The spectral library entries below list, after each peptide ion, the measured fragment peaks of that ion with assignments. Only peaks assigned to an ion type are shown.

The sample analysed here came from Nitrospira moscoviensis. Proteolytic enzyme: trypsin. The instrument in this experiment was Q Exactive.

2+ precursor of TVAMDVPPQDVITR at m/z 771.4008
173.1277 43 a2+
175.0898 5 AM-CO internal
175.1182 7 y1+
183.1125 4 b2-H2O+
201.1221 38 b2+
203.0841 8 AM internal
247.0719 5 MD internal
254.1494 6 b3-H2O+
272.1595 19 b3+
318.1107 23 AMD internal
414.7290 6 y7++
463.2577 27 y8++
488.3169 13 y4+
500.2125 4 b5-H2O+
518.2219 7 b5+
599.2816 4 b6-H2O+
828.4552 15 y7+
908.4771 6 y8-NH3+
925.5035 100 y8+
1024.5725 15 y9+
1139.6063 14 y10+
1270.6221 4 y11+
Estimated confidence: 0.99